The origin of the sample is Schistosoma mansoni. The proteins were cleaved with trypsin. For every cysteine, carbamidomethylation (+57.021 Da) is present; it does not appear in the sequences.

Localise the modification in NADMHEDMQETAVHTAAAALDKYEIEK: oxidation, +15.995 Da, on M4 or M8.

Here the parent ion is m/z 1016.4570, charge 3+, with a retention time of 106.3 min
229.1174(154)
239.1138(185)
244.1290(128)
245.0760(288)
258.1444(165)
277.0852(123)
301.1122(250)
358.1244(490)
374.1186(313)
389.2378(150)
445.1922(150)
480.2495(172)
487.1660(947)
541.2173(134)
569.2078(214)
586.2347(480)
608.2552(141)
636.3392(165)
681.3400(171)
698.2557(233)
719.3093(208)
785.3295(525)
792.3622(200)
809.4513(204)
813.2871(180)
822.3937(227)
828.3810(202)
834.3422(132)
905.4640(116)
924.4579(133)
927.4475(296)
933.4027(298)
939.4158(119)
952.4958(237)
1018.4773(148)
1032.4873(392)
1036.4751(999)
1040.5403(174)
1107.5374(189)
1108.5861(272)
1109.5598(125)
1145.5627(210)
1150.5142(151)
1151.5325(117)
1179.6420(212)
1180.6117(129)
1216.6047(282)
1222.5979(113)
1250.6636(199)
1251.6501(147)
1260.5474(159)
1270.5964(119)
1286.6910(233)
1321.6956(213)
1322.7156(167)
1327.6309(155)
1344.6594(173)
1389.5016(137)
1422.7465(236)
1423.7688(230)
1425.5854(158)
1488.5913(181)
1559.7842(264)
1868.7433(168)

The modification is located at M8, i.e. NADMHEDM(+15.99)QETAVHTAAAALDKYEIEK. Localization to M8 is in line with b5 at 569.2078, b6 at 698.2557 and b7 at 813.2871; localization to M4 is not.

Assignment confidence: 99%
Interpreted peaks: {"389.2378": "y3", "681.3400": "y5", "809.4513": "y6", "924.4579": "y7", "1108.5861": "y9", "1179.6420": "y10", "1250.6636": "y11", "1321.6956": "y12", "1422.7465": "y13", "1559.7842": "y14", "301.1122": "b3", "569.2078": "b5", "698.2557": "b6", "813.2871": "b7", "1389.5016": "b12", "1488.5913": "b13", "1868.7433": "b17", "258.1444": "y2-H2O", "1109.5598": "y20-NH3^2", "541.2173": "a5", "244.1290": "int(TAA)"}